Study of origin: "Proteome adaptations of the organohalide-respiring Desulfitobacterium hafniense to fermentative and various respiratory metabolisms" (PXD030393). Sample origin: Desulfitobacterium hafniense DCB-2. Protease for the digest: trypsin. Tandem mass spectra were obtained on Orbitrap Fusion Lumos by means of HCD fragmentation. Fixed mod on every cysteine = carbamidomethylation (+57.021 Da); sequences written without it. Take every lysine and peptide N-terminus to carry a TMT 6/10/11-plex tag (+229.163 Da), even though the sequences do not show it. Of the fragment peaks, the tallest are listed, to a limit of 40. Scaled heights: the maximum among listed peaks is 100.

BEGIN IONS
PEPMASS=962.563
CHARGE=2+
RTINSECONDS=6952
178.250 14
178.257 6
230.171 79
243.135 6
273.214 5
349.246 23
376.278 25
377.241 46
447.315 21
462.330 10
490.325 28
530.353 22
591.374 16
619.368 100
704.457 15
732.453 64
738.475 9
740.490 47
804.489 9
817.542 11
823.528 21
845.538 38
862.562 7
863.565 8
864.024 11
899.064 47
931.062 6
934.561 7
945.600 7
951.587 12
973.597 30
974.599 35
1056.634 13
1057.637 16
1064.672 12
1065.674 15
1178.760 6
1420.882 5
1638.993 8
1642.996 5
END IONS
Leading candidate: FLEIIQM[Oxidation]PLM[Oxidation]AK
Estimated probability: 0.99
Modifications: oxidation on M7 and oxidation on M10 | Elemental formula: C83[13C]8H152N16[15N]2O22S2 | Monoisotopic mass: 1923.0979 Da | Cleavages seen: 9 of 11 | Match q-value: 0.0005 | Protein: Peptidoglycan-binding LysM (Dhaf_2273, B8FSU3) | Organism: Desulfitobacterium hafniense | Order not shown by the fragments: P8-M10
Peaks accounted for:
230.171 tag ion
243.135 internal-LE
349.246 a1
376.278 y1
377.241 b1
447.315 y2
462.330 a2
490.325 b2
530.353 y3-64
591.374 a3
619.368 b3
704.457 a4
732.453 b4
740.490 y5-64
804.489 y5
817.542 a5
845.538 b5
945.600 a6
973.597 b6
974.599 b6+i
1056.634 b7-64
1057.637 b7-64+i